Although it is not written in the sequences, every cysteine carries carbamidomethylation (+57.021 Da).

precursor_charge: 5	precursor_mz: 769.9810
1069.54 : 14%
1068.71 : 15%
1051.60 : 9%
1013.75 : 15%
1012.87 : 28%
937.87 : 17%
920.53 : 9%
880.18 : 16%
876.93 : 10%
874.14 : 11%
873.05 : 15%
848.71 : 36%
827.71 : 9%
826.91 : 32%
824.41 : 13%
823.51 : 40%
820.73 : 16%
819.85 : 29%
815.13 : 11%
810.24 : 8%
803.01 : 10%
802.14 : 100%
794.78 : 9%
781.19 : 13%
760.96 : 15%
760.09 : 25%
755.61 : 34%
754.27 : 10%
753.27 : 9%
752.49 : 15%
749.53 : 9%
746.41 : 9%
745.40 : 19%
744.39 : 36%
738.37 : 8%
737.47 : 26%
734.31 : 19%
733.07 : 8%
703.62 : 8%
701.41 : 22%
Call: APSSLDAPAPETACPHSGFAHVSAPTAGGTHITQVHIR
P(correct): 90%
PTMs: only the fixed ones
Precursor error: -0.5 ppm
Share of listed intensity explained: 30%
Backbone bonds with an ion: 6 of 37
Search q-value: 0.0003
Order not fixed by the main ion series: A1-A9, P10-C14, P15-H16, S17-H21, S23-A24, P25-R38
Matched peaks: 744.39 is y(14)(2+) | 802.14 is b(16)(2+) | 810.24 is b(9) | 823.51 is y(16)(2+) | 826.91 is y(24)(3+) | 1051.60 is b(21)(2+)

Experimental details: Digestion: trypsin. Precursors were fragmented using CID. Low-resolution MS/MS; allow 0.5 m/z on fragment masses.